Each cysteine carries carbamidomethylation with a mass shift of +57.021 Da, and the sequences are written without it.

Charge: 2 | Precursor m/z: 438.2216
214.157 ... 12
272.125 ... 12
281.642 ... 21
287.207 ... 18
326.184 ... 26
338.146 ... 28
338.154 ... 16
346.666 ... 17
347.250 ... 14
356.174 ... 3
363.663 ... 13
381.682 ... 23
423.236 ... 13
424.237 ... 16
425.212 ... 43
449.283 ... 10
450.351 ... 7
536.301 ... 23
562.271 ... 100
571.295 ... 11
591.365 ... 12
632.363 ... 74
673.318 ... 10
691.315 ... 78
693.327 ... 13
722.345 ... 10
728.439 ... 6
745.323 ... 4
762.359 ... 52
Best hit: IAEHYSR
Posterior probability: 0.98
Calculated monoisotopic mass: 874.4297 Da | Share of listed intensity explained: 52% | Cleavages seen: 4 of 6 | Precursor neutral mass: 874.429 Da | Peptide ends: one end was not made by the enzyme | Order taken from the database: Y5-R7
Matched peaks: 562.271: y4, 691.315: y5, 762.359: y6, 425.212: y3, 338.146: internal-AEH, 381.682: y6 2+, 281.642: y4 2+, 673.318: y5-H2O, 745.323: y6-NH3

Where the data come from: Organism of origin: Flavobacterium johnsoniae. Outer membrane or OMV proteins digested by FASP with trypsin; nanoLC (C18 Aurora 25 cm, 60 min gradient) on timsTOF Pro with DDA-PASEF. Sample details: medium: CYE medium. The digest was prepared with trypsin. Mass spectrometer used: timsTOF Pro.